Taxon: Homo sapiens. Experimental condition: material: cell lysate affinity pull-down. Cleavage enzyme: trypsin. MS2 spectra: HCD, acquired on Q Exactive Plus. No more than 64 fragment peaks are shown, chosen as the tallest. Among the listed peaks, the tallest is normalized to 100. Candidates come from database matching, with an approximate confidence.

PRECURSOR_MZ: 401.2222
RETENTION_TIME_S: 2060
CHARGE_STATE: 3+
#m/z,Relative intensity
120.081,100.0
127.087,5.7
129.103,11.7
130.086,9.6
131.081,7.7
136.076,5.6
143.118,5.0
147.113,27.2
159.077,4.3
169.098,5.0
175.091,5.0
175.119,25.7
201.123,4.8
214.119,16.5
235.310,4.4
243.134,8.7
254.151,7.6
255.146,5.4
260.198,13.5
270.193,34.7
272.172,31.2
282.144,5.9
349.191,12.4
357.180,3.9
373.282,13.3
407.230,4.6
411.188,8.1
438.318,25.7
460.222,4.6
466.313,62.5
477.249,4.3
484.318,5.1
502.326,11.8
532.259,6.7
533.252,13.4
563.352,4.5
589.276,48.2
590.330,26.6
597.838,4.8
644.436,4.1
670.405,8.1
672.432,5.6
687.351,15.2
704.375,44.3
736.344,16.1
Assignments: y1 = 175.119 | y2 = 272.172 | y4 = 532.259 | y5 = 589.276 | y6 = 736.344 | y9^3 = 349.191 | b2 = 270.193 | b4 = 466.313 | b6 = 670.405 | y2-NH3 = 255.146 | b2-NH3^2 = 127.087 | a4 = 438.318 | imm. F = 120.081
Leading candidate: RLPVFGMEPR
Match probability: 0.99
Other possibilities: none
Modifications: none
Molecular formula: C54H88N16O13S
Monoisotopic mass: 1200.6437 Da
Precursor mass error: +0.8 ppm
Bonds covered: 7 of 9
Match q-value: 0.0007
Taxon: Homo sapiens